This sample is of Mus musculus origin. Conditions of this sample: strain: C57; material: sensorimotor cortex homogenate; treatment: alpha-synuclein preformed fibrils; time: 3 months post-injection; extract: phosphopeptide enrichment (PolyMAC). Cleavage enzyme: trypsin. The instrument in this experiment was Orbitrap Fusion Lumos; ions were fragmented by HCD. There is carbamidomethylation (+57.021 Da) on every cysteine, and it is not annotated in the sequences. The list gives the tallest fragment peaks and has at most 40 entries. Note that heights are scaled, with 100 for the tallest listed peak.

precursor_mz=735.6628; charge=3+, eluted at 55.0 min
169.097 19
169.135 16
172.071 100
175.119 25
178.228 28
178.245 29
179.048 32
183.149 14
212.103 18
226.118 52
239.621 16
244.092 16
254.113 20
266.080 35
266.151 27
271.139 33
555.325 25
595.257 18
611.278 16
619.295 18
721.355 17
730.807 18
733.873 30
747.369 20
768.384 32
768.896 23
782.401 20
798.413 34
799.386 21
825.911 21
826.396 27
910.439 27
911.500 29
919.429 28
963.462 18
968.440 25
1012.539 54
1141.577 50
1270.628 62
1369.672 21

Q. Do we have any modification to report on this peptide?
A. Yes. The peptide carries the following: phosphorylation on S7.

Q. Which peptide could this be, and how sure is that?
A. GNVDADS[Phospho]PVEETIQDHSALK (0.99)

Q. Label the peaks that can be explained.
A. 172.071 -> b2 | 244.092 -> int. QD | 254.113 -> b3-NH3 | 271.139 -> b3 | 555.325 -> y5 | 733.873 -> y13(2+) | 768.384 -> y14-H3PO4(2+) | 798.413 -> y7 | 825.911 -> y15-H3PO4(2+) | 911.500 -> y8 | 1012.539 -> y9 | 1141.577 -> y10 | 1270.628 -> y11 | 1369.672 -> y12

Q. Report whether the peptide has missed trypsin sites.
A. Zero.

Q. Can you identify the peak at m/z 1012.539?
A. The signal at m/z 1012.539 corresponds to y9, namely the last 9 residues (TIQDHSALK), charge 1+.

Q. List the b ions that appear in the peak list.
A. b2 and b3.